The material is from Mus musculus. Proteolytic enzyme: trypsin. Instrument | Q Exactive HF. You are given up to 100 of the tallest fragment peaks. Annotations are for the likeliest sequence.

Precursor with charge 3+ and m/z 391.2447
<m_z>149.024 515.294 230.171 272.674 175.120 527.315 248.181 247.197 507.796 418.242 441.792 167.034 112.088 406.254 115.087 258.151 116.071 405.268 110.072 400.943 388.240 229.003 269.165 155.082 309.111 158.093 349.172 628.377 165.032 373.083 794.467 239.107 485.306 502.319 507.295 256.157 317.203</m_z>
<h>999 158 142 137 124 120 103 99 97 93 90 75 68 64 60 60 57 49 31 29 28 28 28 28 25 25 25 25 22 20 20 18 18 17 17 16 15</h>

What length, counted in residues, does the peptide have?
It has 9 residues.

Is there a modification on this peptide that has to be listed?
Yes, a TMT 6/10/11-plex tag on the N-terminus.

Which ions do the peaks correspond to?
112.088: R-NH3 immonium, 158.093: y1-NH3, 175.120: y1, 230.171: tag ion, 258.151: y5²⁺, 272.674: b3²⁺, 317.203: b1, 388.240: b2, 406.254: b6²⁺, 418.242: y4, 515.294: y5, 527.315: b3-NH3, 628.377: y6, 794.467: b6-NH3

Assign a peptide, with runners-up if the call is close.
[TMT6plex]-SARLPGVSR
Conf.: high, 99%
Not ruled out: none

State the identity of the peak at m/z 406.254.
Identity of m/z 406.254: b6²⁺ - the first 6 residues (SARLPG), charge 2+.

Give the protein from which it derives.
Keratin, type II cytoskeletal 6A (KRT6A, P02538, Homo sapiens), residues 22 to 30 (other genes whose proteins hold it: 1).

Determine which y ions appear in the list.
y1, y4, y5 and y6.